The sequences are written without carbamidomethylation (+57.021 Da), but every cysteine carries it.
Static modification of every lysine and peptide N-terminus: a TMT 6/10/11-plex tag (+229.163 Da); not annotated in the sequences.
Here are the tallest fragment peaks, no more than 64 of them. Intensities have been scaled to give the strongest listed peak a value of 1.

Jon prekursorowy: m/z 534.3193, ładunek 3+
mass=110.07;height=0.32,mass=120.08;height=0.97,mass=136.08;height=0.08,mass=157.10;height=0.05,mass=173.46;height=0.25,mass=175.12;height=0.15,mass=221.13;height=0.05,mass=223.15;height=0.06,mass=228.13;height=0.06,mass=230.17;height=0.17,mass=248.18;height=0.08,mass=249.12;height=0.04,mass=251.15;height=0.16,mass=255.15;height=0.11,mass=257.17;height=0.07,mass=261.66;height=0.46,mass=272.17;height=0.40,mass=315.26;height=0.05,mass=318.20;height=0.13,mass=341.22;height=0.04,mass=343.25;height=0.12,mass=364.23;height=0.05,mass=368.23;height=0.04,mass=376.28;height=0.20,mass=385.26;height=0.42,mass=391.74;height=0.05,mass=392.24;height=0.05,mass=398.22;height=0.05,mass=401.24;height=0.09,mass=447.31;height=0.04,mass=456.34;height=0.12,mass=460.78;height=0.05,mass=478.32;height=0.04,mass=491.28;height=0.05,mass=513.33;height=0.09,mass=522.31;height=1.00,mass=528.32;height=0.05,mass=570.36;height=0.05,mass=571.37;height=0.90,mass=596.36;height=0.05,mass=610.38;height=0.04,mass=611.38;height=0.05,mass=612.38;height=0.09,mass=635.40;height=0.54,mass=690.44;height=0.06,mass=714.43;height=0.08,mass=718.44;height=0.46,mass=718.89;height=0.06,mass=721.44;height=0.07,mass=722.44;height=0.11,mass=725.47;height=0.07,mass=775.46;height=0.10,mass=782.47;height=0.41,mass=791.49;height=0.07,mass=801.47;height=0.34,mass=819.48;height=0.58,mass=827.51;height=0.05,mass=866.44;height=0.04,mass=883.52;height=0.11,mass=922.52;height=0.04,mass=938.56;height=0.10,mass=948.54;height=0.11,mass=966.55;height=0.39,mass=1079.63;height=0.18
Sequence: LLDFTFLHLPR
P(correct): 0.99
Chemical formula: C75[13C]4H122N17[15N]O17
Theoretical neutral mass: 1599.9340 Da
Error: +1.3 ppm
Cleavages seen: 10 of 10
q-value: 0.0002
Taxon: Homo sapiens
Precursor neutral mass: 1599.936 Da
Assignments: 522.31 (y4); 120.08 (F immonium); 571.37 (b3); 819.48 (b5); 635.40 (y5); 261.66 (y4++); 718.44 (b4); 385.26 (y3); 782.47 (y6); 272.17 (y2); 966.55 (b6); 801.47 (b5-H2O); 110.07 (H immonium); 1079.63 (b7); 230.17 (whole tag); 251.15 (internal-LH); 175.12 (y1); 318.20 (y5++); 456.34 (b2); 343.25 (b1); 255.15 (y2-NH3); 948.54 (b6-H2O); 883.52 (y7); 938.56 (a6); 791.49 (a5); 223.15 (internal-LH-CO); 690.44 (a4); 221.13 (internal-FT-CO); 398.22 (internal-FLH); 364.23 (internal-LHL); 528.32 (parent-H2O+++); 392.24 (y6++ 13C); 391.74 (y6++); 315.26 (a1); 249.12 (internal-FT); 368.23 (y3-NH3)

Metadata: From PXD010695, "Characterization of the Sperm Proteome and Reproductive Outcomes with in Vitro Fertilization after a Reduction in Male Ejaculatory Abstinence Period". Origin (species): Homo sapiens. Experimental condition: material: sperm from semen; clinical group: normal. The peptides result from digestion with trypsin. Spectra were acquired by HCD fragmentation; the instrument was Orbitrap Fusion.